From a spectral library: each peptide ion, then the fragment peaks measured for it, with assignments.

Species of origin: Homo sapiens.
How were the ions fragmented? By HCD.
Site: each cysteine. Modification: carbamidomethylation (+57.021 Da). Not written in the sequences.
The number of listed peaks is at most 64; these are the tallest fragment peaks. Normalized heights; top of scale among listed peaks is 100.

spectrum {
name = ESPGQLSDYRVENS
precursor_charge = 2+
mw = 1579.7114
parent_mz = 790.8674
mass/charge  RA           annotation
--------------------------------------
101.072      8            Imm-Q
110.072      3
126.056      3
155.082      10           int(PG)
171.077      4
172.109      12
175.120      3
186.088      4            int(GQ)
189.088      8            a2
199.072      7            b2-H2O
203.068      5            y2-NH3
217.083      5            b2
220.094      9            y2
235.120      5
255.146      6
278.115      3
283.141      69           int(PGQ)
296.126      3            b3-H2O
335.137      3
350.147      3
351.205      3
353.147      4            b4-H2O
368.231      6
370.174      9            int(SPGQ)
396.226      12           int(PGQL)
481.207      6            b5-H2O
483.259      3            int(PGQLS)
499.218      3            b5
573.286      9
594.292      6            b6-H2O
596.787      7            y10-H2O 2+
598.287      8            int(PGQLSD)
604.310      7            y5
612.302      3            b6
621.796      3
630.308      11
665.310      4
673.825      8            y12-H2O 2+
674.317      26           y12-NH3 2+
674.811      11
682.829      100          y12 2+
726.344      4            y13 2+
750.345      4            y6-NH3
767.372      39           y6
847.919      3
864.390      3            y7-H2O
865.378      3            y7-NH3
879.920      6
882.401      20           y7
951.422      3            y8-H2O
952.409      5            y8-NH3
969.432      77           y8
999.556      7
1064.509     3            y9-H2O
1065.497     3            y9-NH3
1082.517     59           y9
1114.582     3
1145.566     4
1193.549     4            y10-NH3
1210.578     9            y10
1250.570     4            y11-NH3
1267.598     25           y11
1361.643     3            b12
1364.651     15           y12
}
Reliability: 0.99